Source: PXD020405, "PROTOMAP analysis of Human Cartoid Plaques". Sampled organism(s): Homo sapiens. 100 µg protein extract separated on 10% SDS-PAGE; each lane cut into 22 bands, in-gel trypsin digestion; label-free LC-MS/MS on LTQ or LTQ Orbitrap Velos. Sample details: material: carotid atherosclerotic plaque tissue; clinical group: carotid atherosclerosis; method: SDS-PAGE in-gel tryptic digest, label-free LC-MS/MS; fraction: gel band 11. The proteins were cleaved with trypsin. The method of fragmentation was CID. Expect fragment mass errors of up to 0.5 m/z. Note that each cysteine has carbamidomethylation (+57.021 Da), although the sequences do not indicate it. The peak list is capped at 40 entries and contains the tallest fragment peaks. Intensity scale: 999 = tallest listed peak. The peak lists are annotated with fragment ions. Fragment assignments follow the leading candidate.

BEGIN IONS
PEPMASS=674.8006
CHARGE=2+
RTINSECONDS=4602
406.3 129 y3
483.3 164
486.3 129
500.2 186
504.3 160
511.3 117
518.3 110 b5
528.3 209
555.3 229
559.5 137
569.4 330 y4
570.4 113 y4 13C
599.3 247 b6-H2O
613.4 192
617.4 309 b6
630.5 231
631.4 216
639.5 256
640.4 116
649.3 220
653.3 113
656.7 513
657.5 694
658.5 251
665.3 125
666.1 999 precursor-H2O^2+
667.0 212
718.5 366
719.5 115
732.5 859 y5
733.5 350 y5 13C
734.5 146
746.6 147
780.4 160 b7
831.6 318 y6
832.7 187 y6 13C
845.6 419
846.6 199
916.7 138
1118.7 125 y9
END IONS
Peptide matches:
- TEDTAVYYCAR (likely, 65%)
Measured neutral mass: 1347.587 Da